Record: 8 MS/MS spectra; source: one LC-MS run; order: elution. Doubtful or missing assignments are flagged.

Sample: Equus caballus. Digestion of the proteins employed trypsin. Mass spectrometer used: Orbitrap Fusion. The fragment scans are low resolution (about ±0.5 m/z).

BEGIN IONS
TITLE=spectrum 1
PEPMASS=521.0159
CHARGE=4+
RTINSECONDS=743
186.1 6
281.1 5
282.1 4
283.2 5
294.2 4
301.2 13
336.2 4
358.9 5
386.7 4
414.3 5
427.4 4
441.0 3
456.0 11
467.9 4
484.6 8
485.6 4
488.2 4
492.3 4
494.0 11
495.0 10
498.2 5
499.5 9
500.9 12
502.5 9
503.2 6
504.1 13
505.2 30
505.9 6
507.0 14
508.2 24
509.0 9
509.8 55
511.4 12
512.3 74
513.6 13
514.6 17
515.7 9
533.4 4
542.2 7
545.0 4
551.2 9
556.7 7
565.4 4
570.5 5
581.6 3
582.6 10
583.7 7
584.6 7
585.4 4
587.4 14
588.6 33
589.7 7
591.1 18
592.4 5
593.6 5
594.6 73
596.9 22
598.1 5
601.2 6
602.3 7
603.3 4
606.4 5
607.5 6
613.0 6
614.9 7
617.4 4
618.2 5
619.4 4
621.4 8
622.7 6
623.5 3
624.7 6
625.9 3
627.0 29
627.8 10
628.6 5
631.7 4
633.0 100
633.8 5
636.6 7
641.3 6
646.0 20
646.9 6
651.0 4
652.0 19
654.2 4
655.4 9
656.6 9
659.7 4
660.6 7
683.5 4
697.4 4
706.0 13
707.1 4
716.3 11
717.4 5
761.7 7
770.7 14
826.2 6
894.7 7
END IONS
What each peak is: 633.0 y16(3+), 594.6 y15(3+), 596.9 b16(3+), 646.0 b17(3+), 770.7 y13(2+), 301.2 b3, 706.0 y12(2+), 716.3 y6, 456.0 b12(3+), 655.4 y11(2+), 602.3 y5, 186.1 b2, 717.4 y6 M+1, 294.2 y2
Assignment: GKDLKETS(fo)EIVHNGNHFK - moderate; GKDLKET(fo)SEIVHNGNHFK - very weak
Localization is not certain.

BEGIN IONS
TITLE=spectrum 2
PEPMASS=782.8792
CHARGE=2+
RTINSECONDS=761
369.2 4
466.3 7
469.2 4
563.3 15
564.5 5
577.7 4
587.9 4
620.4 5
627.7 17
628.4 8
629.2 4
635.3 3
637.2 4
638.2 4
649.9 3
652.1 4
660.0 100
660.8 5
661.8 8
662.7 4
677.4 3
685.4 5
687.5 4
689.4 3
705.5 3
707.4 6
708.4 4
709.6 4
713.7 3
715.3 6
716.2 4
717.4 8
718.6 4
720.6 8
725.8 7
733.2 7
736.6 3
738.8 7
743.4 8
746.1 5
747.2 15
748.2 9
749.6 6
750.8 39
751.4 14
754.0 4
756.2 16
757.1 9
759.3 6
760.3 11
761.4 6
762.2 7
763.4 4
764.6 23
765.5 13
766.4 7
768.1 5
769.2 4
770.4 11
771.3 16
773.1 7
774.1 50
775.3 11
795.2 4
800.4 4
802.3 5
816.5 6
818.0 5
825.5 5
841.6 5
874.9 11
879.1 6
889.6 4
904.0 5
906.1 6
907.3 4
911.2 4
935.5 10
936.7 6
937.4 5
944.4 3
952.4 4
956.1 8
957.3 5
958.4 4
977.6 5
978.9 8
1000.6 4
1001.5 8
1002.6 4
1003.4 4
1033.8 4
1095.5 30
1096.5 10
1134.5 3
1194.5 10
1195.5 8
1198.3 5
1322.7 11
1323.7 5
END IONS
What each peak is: 774.1 precursor-H2O(2+), 563.3 y5, 743.4 b8, 466.3 y4, 707.4 y7, 620.4 y6, 564.5 y5 M+1, 369.2 y3, 469.2 b5
Assignment: LQGAVC(cam)GGN(deam)SGPPPPR - weak; LQGAVC(cam)GGNSGPPPPR via the M+1 peak - very weak
A deamidated peptide is hard to tell from a heavier isotope of the unmodified one.

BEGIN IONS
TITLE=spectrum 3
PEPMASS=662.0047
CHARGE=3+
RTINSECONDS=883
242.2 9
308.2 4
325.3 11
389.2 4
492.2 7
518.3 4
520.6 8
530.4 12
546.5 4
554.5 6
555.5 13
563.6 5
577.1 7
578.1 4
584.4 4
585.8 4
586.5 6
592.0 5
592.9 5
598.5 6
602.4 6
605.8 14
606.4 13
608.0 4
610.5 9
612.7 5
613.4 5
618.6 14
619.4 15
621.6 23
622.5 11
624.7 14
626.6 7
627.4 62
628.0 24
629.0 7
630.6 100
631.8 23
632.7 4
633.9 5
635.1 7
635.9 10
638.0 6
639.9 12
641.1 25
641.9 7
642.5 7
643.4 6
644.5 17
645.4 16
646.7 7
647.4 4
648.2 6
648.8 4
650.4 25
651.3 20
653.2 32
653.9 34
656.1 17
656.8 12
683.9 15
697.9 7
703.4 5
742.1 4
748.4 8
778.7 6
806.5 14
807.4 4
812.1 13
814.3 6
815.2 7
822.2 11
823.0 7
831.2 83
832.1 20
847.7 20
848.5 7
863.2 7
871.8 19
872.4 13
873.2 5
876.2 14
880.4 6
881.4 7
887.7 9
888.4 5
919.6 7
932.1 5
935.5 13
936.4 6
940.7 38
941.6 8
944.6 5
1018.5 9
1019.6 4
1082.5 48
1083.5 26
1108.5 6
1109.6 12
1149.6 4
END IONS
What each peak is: 831.2 y7, 641.1 b10(2+), 621.6 y10(2+), 832.1 y7 M+1, 871.8 y14(2+), 656.1 precursor-H2O(3+), 935.5 y15(2+), 242.2 b2 or y2-H2O, 613.4 b5, 944.6 y8, 703.4 y6
Assignment: LQDKQEHC(cam)IQLESNLK via the M+1 peak - strong
Intensity explained: 17%
Bond coverage: 7 of 15

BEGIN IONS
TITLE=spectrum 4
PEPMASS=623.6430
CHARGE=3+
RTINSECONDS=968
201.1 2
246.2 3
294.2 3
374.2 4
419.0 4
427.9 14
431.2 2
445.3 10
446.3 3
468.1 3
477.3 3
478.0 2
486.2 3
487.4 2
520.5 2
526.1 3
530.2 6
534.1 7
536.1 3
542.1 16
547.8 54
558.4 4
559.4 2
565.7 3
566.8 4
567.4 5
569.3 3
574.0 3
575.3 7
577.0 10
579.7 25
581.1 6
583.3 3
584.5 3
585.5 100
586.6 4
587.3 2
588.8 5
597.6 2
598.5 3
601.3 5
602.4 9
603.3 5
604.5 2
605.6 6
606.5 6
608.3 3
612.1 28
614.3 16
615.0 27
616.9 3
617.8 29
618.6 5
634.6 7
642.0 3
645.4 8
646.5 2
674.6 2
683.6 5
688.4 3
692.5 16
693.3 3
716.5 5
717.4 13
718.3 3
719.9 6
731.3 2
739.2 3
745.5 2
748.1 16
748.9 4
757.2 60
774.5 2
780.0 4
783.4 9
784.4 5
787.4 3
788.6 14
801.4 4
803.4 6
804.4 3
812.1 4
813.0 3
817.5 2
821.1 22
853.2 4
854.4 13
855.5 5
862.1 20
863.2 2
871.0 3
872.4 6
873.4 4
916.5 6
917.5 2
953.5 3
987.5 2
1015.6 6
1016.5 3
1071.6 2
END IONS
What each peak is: 585.5 y15(3+), 757.2 y13(2+), 547.8 y14(3+), 617.8 precursor-H2O(3+), 821.1 y14(2+), 862.1 b15(2+), 748.1 y13-H2O(2+), 692.5 y12(2+), 427.9 y7(2+), 788.6 b14(2+), 854.4 y7, 717.4 y6, 577.0 b10(2+), 602.4 y5, 803.4 b7, 916.5 b8, 1015.6 b9, 855.5 y7 M+1, 603.3 y5 M+1, 486.2 b4, 1016.5 b9 M+1, 718.3 y6 M+1, 953.5 y8, 804.4 b7 M+1, 431.2 y3, 587.3 b5, 917.5 b8 M+1
Assignment: DLKETSEIVHN(deam)GNHFK - strong; DLKETSEIVHNGN(deam)HFK - very weak
Localization is not certain.
Precursor error: +0.4 ppm
Intensity explained: 54%
Bond coverage: 13 of 15

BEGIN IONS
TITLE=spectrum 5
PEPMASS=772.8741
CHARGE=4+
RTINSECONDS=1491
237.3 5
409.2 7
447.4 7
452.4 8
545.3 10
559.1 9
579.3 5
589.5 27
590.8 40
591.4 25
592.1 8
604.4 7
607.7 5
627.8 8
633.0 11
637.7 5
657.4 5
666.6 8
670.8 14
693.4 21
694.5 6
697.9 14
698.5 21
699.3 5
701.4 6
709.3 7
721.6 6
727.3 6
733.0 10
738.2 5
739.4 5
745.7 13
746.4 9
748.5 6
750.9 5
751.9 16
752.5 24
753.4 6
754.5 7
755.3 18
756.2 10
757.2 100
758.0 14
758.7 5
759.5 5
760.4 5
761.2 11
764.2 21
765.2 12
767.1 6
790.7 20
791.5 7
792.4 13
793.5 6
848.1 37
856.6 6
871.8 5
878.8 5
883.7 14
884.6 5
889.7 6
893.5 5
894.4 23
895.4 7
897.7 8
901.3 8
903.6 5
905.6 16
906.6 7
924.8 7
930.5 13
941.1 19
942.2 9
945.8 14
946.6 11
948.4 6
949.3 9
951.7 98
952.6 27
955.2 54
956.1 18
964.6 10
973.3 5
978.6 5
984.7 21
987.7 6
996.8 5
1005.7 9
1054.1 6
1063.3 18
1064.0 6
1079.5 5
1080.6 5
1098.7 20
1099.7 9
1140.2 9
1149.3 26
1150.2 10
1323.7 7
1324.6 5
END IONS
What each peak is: 951.7 y28(3+), 955.2 b19(2+), 590.8 y11(2+), 848.1 b17(2+), 589.5 y17(3+), 1149.3 y22(2+), 894.4 y26(3+), 693.4 b7, 984.7 y29(3+), 790.7 y8 or b16(2+), 1098.7 y21(2+), 941.1 y18(2+), 1063.3 y20(2+), 755.3 b15(2+) or y14(2+), 905.6 y9, 883.7 y17(2+), 792.4 b8, 964.6 b10, 733.0 y21(3+), 1005.7 y19(2+), 1140.2 y22-H2O(2+), 897.7 b18(2+), 604.4 y6, 1323.7 b13, 906.6 y9 M+1, 409.2 b4, 793.5 b8 M+1, 694.5 b7 M+1, 579.3 b6, 1324.6 b13 M+1, 1079.5 b11, 237.3 b2, 893.5 b9
Assignment: HVGDLGNVTADEN(deam)GKADVDM(ox)KDSVISLSGK - strong
Precursor error: +0.2 ppm
Intensity explained: 46%
Bond coverage: 16 of 29

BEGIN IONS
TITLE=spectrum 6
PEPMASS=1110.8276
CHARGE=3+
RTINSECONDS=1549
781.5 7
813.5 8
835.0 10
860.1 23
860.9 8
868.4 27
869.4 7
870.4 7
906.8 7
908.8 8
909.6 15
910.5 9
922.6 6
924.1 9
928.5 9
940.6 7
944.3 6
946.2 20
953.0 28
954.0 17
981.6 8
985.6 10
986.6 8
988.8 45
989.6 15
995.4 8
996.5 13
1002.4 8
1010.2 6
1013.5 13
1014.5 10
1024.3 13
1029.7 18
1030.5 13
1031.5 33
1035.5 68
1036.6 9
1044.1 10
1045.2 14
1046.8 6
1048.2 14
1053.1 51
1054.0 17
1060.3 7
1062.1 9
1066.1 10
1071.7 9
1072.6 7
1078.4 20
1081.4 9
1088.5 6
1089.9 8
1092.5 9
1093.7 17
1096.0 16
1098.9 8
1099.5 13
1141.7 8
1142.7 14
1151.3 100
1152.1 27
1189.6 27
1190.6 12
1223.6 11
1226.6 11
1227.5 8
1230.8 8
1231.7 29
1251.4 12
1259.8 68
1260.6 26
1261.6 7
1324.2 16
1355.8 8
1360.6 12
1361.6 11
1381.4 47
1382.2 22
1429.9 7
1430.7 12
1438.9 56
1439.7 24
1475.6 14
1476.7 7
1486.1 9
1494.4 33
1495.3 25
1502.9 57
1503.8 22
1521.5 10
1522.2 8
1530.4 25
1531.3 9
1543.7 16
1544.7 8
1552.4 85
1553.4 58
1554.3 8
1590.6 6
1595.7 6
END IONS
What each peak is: 1151.3 y21(2+), 1552.4 y28(2+), 1035.5 y28(3+), 1259.8 y23(2+), 1502.9 y27(2+), 1438.9 y26(2+), 1053.1 y19(2+), 1381.4 y25(2+), 988.8 y18(2+), 1031.5 y8, 953.0 y17(2+), 868.4 y7, 1189.6 y10, 1530.4 b28(2+), 860.1 y15(2+), 1324.2 y24(2+), 909.6 y16(2+), 1475.6 y13, 1013.5 y8-H2O or b9-NH3, 1030.5 b9, 1190.6 y10 M+1, 1360.6 y12, 1361.6 y12 M+1, 1226.6 b11, 1071.7 b20(2+), 928.5 b17(2+), 813.5 b7, 1355.8 b25(2+) or b12, 1227.5 b11 M+1, 781.5 y6, 869.4 y7 M+1, 1476.7 y13 M+1, 1590.6 y14
Assignment: VQVQDNEGC(cam)PVEASVKDN(deam)GNGTYSC(cam)SYVPR - weak; VQVQDNEGC(cam)PVEASVKDNGN(deam)GTYSC(cam)SYVPR - very weak
Localization is not certain.

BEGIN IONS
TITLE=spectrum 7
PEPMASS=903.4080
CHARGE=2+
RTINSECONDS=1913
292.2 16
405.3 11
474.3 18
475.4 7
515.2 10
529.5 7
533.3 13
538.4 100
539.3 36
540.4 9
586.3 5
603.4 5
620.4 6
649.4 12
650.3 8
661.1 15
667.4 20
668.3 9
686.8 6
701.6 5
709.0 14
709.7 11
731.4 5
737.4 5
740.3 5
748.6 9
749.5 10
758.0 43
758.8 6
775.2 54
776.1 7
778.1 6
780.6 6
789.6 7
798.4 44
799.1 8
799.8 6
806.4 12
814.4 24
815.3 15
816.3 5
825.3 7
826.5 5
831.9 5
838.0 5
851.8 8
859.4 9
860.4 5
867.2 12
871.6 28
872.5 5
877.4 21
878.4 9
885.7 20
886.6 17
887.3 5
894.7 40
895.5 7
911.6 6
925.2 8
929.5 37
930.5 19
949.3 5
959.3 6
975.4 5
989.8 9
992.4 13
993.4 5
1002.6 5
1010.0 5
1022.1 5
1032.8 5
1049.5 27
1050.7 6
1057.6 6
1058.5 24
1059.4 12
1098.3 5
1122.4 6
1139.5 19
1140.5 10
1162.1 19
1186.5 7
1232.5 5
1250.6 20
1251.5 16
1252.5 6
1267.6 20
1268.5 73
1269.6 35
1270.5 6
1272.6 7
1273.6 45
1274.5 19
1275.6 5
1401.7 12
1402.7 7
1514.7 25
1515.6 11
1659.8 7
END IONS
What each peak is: 538.4 y4, 1268.5 b10, 1273.6 y10, 758.0 y12(2+), 894.7 precursor-H2O(2+), 929.5 y7, 539.3 y4 M+1, 1269.6 b10 M+1, 1514.7 y12, 814.4 y6, 1058.5 y8, 877.4 b7, 1250.6 b10-H2O, 667.4 y5, 930.5 y7 M+1, 1139.5 b9, 1274.5 y10 M+1, 292.2 b2, 815.3 y6 M+1, 533.3 b4, 992.4 b8, 649.4 y5-H2O, 1401.7 y11, 1059.4 y8 M+1, 405.3 b3, 1515.6 y12 M+1, 515.2 b4-H2O, 1140.5 b9 M+1, 859.4 b7-H2O, 668.3 y5 M+1, 878.4 b7 M+1, 1402.7 y11 M+1, 1186.5 y9, 1659.8 b13, 1122.4 b9-NH3, 620.4 b5, 603.4 b5-NH3, 731.4 b6-NH3, 975.4 b8-NH3, 993.4 b8 M+1
Assignment: YQLQSQEN(deam)FEPFM(ox)K - strong; YQLQSQEN(deam)FEP(ox)FMK - very weak
Localization is not certain.
Precursor error: +2.0 ppm
Intensity explained: 57%
Bond coverage: 10 of 13

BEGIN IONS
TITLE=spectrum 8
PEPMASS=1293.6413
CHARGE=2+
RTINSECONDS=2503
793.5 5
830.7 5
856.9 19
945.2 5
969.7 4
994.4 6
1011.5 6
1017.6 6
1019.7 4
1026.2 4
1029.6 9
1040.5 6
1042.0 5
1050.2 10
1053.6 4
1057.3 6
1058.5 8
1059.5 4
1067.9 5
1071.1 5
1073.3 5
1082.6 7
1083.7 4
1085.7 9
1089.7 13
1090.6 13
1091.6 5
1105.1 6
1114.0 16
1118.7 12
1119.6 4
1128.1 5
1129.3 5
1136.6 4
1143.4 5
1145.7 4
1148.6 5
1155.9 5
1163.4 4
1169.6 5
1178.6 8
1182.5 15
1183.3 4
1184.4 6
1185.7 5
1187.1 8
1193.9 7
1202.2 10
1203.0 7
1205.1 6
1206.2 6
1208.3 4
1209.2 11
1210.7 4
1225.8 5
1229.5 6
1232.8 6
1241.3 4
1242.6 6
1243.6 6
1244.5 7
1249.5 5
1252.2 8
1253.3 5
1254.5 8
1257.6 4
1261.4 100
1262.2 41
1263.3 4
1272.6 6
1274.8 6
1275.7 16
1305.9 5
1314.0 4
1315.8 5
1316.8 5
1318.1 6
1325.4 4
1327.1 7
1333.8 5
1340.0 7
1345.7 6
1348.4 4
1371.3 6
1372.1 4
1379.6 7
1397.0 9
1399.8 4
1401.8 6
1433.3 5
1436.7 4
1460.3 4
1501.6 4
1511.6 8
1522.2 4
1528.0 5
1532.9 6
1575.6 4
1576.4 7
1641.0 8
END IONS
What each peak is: 1114.0 y20(2+), 1085.7 b10, 1641.0 b15, 1187.1 y21(2+), 1058.5 y9, 1242.6 y11, 1528.0 b14, 1059.5 y9 M+1
Assignment: VLFKPGTTQIEELALC(cam)YGGM(ox)ADR via the M+1 peak - moderate